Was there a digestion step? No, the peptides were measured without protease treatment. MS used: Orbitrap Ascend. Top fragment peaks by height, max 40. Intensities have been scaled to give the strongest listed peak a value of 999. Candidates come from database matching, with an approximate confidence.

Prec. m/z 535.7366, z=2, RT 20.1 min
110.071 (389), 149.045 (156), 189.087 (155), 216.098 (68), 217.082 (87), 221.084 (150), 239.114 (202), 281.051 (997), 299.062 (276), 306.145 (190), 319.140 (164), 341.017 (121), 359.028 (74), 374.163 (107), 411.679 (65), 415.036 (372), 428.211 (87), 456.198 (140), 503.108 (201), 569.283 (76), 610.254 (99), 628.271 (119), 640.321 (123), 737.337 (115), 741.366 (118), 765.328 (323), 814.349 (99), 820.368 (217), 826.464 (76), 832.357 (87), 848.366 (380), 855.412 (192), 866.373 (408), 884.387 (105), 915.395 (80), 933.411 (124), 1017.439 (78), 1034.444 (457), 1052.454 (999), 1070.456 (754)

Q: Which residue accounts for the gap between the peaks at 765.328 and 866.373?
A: Difference 101.045, in line with threonine (T) (residue mass 101.048).

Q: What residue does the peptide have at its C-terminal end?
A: It is tryptophan (W).

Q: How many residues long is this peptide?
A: Its length is 9 residues.

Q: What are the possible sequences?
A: HTNSTSHTW
Reliability: 0.99

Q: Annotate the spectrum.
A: y2 306.145; y7 832.357; y8 933.411; b2 239.114; b6 628.271; b7 765.328; b8 866.373; y7-H2O 814.349; y8-H2O 915.395; b6-H2O 610.254; b7-H2O++ 374.163; b8-H2O 848.366; a7 737.337; Imm-H 110.071
Likely interfering peptide: SENTAIHHY (2+, m/z 536.25): b2 217.082; y2 319.140; y3 456.198; y4 569.283; y5 640.321; y6 741.366; y7 855.412